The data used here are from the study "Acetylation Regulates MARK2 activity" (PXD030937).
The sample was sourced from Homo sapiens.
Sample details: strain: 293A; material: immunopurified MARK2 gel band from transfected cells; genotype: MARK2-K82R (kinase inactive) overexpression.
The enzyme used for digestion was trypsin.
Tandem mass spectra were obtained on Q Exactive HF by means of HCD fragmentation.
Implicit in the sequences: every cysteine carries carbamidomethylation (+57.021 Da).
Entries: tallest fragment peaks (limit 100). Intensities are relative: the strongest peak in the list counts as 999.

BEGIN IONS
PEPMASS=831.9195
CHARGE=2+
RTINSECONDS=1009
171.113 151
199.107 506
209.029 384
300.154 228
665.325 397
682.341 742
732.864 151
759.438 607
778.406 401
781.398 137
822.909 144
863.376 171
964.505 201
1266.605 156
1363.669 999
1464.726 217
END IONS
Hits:
* TPTPSTNSVLSTSTNR, 0.90
Modifications: none
Intensity explained: 76%
Cleavages seen: 6 of 15
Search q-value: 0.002
Stretches of unproven order: P4-N7, S8-V9, S11-R16
Peak assignments:
- y13, 1363.669
- y13^2, 682.341
- b2, 199.107
- y7, 778.406
- y6, 665.325
- b3, 300.154
- y14, 1464.726
- y9, 964.505
- a2, 171.113
- y14^2, 732.864
- p-H2O^2, 822.909
- y15^2, 781.398